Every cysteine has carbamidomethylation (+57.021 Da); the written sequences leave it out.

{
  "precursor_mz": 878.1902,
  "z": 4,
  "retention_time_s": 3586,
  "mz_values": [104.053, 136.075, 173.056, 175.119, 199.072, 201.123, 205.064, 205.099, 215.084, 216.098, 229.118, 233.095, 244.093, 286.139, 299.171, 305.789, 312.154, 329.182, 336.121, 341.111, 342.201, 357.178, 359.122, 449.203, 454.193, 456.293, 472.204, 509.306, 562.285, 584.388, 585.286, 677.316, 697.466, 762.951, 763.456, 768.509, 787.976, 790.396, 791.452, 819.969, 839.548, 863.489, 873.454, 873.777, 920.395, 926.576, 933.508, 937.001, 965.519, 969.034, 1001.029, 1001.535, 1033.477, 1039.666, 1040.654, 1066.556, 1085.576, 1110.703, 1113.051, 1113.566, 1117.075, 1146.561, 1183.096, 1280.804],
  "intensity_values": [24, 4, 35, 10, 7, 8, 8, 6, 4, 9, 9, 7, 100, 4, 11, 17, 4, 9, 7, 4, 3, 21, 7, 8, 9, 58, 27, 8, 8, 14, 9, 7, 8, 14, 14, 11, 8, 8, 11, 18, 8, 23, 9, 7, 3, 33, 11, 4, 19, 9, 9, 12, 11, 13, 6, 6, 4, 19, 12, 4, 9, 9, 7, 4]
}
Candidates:
1. DGAIDLGYDLLMTMAGM(ox)SGGPM(ox)GLAISAALKPALR [firm]
Modifications: oxidation on M17 and oxidation on M22 | Calculated monoisotopic mass: 3508.7438 Da | Error: -3.4 ppm | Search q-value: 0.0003 | Taxon: Homo sapiens | Measured neutral mass: 3508.732 Da | Order taken from the database: D1-G2, G7-D9, P21-M22, G23-L24, P32-L34
Peak assignments:
| m/z | ion |
|---|---|
| 104.053 | immonium M |
| 136.075 | immonium Y |
| 173.056 | b2 |
| 175.119 | y1 |
| 201.123 | IS internal |
| 205.064 | GM(ox) internal |
| 205.099 | MT-CO internal |
| 215.084 | MT-H2O internal |
| 216.098 | a3 |
| 229.118 | ID internal |
| 233.095 | MT internal |
| 244.093 | b3 |
| 286.139 | DLG internal |
| 329.182 | a4 |
| 336.121 | GYD internal |
| 342.201 | IDL internal |
| 357.178 | b4 |
| 449.203 | DLGY internal |
| 454.193 | b5-H2O |
| 456.293 | y4 |
| 472.204 | b5 |
| 584.388 | y5 |
| 585.286 | b6 |
| 697.466 | y6 |
| 762.951 | y15++ |
| 763.456 | y15++ M+1 |
| 768.509 | y7 |
| 787.976 | y17-CH4SO++ |
| 791.452 | y16++ |
| 819.969 | y17++ |
| 839.548 | y8 |
| 863.489 | y18++ |
| 920.395 | b9 |
| 926.576 | y9 |
| 937.001 | y19++ |
| 965.519 | y20++ |
| 969.034 | y21-CH4SO++ |
| 1001.029 | y21++ |
| 1001.535 | y21++ M+1 |
| 1033.477 | b10 |
| 1039.666 | y10 |
| 1066.556 | y22++ |
| 1110.703 | y11 |
| 1117.075 | y23++ |
| 1146.561 | b11 |
| 1280.804 | y13 |

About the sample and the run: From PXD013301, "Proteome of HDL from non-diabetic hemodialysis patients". Source species: Homo sapiens. Sample details: material: HDL from plasma; clinical group: hemodialysis, non-diabetic. Proteolysis was carried out with trypsin. The data come from Q Exactive.